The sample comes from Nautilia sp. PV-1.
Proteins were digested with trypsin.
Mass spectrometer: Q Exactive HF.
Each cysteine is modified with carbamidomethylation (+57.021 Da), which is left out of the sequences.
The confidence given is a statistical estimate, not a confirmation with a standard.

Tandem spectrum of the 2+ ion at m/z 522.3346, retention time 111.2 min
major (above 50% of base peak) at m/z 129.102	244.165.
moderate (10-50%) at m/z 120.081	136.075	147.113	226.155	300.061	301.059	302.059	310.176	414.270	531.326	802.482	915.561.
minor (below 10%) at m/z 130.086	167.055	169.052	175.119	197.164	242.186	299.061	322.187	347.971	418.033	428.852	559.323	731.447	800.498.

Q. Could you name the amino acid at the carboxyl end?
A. K = lysine.

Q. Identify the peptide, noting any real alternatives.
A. KLAFGLGLPK
Certainty: 99%

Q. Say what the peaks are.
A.
- Imm-F, 120.08
- y1-H2O, 129.10
- y1-NH3, 130.09
- y1, 147.11
- y2-H2O, 226.16
- b2, 242.19
- y2, 244.17
- y4, 414.27
- y7, 731.45
- b8, 800.50
- y8, 802.48
- y9, 915.56

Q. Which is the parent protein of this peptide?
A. Succinate--CoA ligase [ADP-forming] subunit beta (sucC, B9L5I6, Nautilia profundicola), residues 162 to 171.